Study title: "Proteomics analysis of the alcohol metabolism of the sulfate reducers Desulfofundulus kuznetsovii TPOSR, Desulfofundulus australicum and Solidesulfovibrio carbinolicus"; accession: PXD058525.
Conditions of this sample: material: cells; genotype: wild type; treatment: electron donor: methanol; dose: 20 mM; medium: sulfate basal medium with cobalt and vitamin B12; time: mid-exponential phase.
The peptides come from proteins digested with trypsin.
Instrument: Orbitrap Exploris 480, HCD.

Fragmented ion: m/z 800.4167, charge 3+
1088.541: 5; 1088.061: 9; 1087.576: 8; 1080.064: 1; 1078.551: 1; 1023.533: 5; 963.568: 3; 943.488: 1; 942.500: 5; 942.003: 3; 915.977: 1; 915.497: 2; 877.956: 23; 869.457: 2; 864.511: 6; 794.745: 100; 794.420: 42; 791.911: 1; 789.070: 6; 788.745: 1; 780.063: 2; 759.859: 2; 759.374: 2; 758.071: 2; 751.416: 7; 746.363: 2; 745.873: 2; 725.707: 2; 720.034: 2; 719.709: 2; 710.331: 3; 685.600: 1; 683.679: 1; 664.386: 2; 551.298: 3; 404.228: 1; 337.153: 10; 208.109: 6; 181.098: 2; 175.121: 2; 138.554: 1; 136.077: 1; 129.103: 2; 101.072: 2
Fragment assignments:
* 101.072 = a1
* 136.077 = imm(Y)
* 175.121 = y1
* 208.109 = b2-H2O
* 337.153 = b3-NH3
* 404.228 = y4
* 551.298 = y5
* 664.386 = y6
* 710.331 = b12-NH3^2+
* 751.416 = y7
* 759.374 = b13-H2O^2+
* 759.859 = b13-NH3^2+
* 794.420 = precursor-H2O^3+
* 794.745 = precursor-NH3^3+
* 864.511 = y8
* 877.956 = y16^2+
* 915.977 = b16-H2O^2+
* 942.003 = y17^2+
* 942.500 = y17^2+ iso1
* 963.568 = y9
* 1023.533 = y18^2+
* 1078.551 = y19-H2O^2+
* 1087.576 = y19^2+
Ranked matches:
1. QPQYKPMNVAEQVISLFAGTR plus a sodium ion in place of a proton (+21.982 Da), site not determined (high)
Precursor neutral mass: 2398.228 Da